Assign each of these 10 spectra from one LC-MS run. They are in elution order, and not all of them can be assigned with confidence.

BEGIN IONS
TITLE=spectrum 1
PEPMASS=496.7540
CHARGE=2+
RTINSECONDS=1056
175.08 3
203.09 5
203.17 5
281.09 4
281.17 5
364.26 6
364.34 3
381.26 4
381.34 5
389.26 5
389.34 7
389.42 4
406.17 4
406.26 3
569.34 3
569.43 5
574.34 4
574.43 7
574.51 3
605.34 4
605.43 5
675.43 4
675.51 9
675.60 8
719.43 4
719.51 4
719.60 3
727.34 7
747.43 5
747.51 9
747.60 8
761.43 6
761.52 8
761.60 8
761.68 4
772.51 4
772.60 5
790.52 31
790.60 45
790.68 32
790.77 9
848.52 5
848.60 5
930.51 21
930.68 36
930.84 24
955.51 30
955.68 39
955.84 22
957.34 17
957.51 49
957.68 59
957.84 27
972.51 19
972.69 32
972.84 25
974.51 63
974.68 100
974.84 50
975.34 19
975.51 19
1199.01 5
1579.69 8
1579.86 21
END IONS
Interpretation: TTDTNATIR [weak]
Peaks accounted for: y7 790.60, y6 675.51, y3 389.34, y5 574.43, b2 203.09, y7-H2O 772.60

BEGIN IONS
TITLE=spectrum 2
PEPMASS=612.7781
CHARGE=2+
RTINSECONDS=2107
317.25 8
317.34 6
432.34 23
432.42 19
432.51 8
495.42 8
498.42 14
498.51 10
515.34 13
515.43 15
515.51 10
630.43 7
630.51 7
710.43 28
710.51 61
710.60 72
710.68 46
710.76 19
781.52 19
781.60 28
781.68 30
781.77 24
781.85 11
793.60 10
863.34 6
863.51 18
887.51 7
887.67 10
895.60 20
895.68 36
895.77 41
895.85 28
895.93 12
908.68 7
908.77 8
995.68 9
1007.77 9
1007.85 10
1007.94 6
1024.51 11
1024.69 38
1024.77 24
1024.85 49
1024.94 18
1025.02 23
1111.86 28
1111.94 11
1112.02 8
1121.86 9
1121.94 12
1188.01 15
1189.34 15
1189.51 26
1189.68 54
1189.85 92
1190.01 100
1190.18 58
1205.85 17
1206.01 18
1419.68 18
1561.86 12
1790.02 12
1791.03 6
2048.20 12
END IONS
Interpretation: LSENADYDAAR [strong]
Peaks accounted for: y6 710.60, y9 1024.85, y8 895.77, y7 781.68, y10 1111.86, y4 432.34, b5 515.43, b5-NH3 498.42, b7 793.60, y9-NH3 1007.77, y3 317.25, b8 908.77, b6 630.51

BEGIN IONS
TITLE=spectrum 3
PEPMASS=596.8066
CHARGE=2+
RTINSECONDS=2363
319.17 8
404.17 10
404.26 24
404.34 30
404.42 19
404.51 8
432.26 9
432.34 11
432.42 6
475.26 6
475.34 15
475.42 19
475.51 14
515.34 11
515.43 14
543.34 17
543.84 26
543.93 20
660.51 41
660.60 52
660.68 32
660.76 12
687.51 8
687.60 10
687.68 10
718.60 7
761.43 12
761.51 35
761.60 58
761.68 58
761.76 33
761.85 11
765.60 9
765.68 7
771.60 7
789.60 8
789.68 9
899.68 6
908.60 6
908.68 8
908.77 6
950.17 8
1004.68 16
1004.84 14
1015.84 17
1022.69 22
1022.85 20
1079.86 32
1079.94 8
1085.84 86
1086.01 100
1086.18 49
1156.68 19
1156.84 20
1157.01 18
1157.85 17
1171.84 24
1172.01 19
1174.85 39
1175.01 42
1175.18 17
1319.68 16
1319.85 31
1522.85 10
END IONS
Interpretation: IGGGFTGQAGATR [strong]
Peaks accounted for: y8 761.68, y7 660.60, y12 1079.86, y4 404.34, y11 1022.69, y5 475.42, y11-H2O 1004.68, b6-H2O 515.43, b5 432.34, b9 789.68, y9 908.68, b8 718.60, b9-H2O 771.60, b11-H2O 899.68

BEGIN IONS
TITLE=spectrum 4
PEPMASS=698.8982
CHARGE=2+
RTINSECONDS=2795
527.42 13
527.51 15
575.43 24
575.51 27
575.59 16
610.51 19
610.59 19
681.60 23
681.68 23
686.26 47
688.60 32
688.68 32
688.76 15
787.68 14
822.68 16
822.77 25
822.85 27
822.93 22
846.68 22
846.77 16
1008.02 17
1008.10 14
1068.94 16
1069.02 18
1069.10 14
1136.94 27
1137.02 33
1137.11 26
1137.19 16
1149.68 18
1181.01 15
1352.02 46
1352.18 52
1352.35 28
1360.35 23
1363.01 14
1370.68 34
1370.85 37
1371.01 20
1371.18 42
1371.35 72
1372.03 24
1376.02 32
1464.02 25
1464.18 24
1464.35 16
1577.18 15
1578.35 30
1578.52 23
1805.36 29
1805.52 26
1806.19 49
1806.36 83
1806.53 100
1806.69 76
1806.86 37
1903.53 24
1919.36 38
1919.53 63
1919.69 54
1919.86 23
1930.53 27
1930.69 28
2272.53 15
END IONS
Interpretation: TARPAIVLGQE(cam)GK [very weak]; alternatively TARPAIVLGQEGK(cam) [very weak]
The fragments leave the site open.
Peaks accounted for under the best match: y6 688.68, b8 822.85, y5 575.51, a7 681.68, b6 610.59, y10 1069.02, b10 1008.02, y7 787.68

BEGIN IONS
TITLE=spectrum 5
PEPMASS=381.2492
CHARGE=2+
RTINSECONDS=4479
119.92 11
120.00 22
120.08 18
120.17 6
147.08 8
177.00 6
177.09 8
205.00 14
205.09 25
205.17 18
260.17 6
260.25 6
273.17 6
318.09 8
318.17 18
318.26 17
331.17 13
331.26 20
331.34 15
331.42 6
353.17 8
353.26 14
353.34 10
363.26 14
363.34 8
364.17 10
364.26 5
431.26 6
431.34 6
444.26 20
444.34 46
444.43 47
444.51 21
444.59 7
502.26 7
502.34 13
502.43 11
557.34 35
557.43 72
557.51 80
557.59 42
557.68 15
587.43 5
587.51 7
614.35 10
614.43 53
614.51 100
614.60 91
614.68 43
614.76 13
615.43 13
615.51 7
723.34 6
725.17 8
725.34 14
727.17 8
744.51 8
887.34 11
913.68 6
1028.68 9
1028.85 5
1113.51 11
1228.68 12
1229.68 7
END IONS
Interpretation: FGLLAIK [very strong]
Peaks accounted for: y6 614.51, y5 557.51, y4 444.43, b2 205.09, y3 331.26, b3 318.17, b5 502.34, a2 177.09, y1 147.08, a6 587.51, y2 260.25, b4 431.34

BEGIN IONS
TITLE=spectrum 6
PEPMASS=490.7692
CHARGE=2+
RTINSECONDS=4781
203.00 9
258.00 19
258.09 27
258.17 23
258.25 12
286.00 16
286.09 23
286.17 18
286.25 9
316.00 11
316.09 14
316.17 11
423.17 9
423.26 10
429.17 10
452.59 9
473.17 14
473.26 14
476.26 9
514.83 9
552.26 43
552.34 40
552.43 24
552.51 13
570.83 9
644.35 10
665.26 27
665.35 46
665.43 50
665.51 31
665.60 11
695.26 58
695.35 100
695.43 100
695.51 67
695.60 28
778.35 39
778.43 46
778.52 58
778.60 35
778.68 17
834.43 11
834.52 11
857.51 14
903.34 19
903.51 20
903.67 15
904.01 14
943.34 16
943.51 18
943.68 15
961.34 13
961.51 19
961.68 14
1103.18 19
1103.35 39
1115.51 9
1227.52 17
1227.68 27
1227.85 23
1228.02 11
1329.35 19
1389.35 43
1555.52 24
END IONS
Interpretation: SDLLEYLK [strong]
Peaks accounted for: y6 778.52, y5 665.43, y4 552.26, b3 316.09, b7 834.43, y3 423.26, b4 429.17, b2 203.00

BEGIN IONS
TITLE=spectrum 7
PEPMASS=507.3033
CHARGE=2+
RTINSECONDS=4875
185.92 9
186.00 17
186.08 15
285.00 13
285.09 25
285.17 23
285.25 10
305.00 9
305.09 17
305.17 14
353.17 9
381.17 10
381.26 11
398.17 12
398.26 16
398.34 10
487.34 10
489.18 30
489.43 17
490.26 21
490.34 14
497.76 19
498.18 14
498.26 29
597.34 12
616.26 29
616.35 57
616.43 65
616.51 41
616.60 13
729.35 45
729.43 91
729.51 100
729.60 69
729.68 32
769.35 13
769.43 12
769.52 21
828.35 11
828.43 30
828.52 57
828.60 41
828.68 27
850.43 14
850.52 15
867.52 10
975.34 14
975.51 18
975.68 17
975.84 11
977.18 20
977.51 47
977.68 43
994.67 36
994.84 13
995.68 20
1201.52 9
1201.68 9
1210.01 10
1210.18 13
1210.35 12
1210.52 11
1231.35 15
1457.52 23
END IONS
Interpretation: ANVLENILK [very strong]
Peaks accounted for: y6 729.51, y5 616.43, y7 828.52, parent-H2O^2+ 498.26, b3 285.09, b2 186.00, b4 398.26, b8-NH3 850.52, b4-NH3 381.26, y4 487.34, b8 867.52

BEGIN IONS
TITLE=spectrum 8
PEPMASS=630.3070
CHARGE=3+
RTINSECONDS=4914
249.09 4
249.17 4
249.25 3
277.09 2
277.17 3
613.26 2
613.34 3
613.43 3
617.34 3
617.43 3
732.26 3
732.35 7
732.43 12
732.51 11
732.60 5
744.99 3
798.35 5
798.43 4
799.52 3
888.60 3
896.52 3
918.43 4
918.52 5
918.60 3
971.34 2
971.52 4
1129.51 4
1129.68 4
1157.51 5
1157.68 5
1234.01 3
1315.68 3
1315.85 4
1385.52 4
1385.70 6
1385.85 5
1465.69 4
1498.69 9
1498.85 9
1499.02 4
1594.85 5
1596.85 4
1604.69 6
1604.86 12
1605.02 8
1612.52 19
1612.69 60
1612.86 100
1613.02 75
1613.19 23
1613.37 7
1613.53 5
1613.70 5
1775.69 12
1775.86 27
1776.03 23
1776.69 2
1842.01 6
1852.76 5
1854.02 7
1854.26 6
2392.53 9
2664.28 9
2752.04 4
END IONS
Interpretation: LYNIHTNDWDDELLK [very strong]
Peaks accounted for: y13 1612.86, y14 1775.86, y6 732.43, y12 1498.85, y11 1385.70, b9 1157.68, y7 918.52, y13-H2O 1594.85, b8 971.52, a2 249.17, y5 617.43, y14^2+ 888.60, a5 613.34, b2 277.17

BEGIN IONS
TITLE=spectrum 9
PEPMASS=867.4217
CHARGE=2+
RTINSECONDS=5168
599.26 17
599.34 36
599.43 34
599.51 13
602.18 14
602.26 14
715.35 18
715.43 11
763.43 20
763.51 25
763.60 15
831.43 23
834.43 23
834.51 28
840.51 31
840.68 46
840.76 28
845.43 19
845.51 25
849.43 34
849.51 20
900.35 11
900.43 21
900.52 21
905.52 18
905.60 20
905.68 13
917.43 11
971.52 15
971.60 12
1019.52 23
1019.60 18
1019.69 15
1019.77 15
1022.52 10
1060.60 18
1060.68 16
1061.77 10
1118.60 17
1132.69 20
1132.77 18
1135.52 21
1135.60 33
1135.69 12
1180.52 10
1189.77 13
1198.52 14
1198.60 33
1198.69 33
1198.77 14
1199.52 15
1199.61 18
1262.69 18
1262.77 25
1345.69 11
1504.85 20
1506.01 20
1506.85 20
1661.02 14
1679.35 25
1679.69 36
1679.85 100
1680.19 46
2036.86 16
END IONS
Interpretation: (cam)-ADDNELNAAFNLELK [very weak]
Peaks accounted for: y5-NH3 599.34, y7 834.51, y6 763.51, y9 1019.52, b8 900.43, y10 1132.69, y8 905.60, b6 715.35, b10 1118.60, b9 971.52, b5 602.26, b12 1345.69

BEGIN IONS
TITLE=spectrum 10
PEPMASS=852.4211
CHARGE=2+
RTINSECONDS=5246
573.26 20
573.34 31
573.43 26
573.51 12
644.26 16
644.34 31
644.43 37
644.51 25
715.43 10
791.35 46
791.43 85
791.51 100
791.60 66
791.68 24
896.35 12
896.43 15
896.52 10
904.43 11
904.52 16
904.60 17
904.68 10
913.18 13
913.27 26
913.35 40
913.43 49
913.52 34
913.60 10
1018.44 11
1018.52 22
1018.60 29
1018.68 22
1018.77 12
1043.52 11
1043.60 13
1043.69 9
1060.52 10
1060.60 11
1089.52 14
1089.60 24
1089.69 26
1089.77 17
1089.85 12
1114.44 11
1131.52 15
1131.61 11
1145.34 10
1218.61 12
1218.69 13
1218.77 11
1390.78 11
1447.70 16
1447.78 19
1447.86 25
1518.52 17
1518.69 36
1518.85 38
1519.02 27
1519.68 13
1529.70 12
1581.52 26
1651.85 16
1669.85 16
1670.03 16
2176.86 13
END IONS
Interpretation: (cam)-GAAGGDEANIFAGDLLR [moderate]
Peaks accounted for: y7 791.51, b10 913.43, y15 1518.85, y6 644.43, y5 573.34, y9 1018.60, y10 1089.69, y14 1447.86, y8 904.60, b12 1131.52, b10-NH3 896.43, b11-NH3 1043.60, y11 1218.69, b16 1529.70, b12-NH3 1114.44, b11 1060.60, y13 1390.78

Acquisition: The study's record names Mycoplasmoides genitalium G37 and Mycoplasma mycoides subsp. capri str. GM12. Experimental condition: strain: JCVI-Syn3A; material: membrane-enriched cell fraction; genotype: synthetic minimal genome; medium: SP4 medium with 3 mg/mL maltose; time: stationary phase; extract: trypsin/Lys-C digest, C18 cleanup. Peptides were generated by digestion with trypsin. Acquisition instrument: LTQ Orbitrap Velos Pro. The fragment scans are low resolution (about ±0.5 m/z).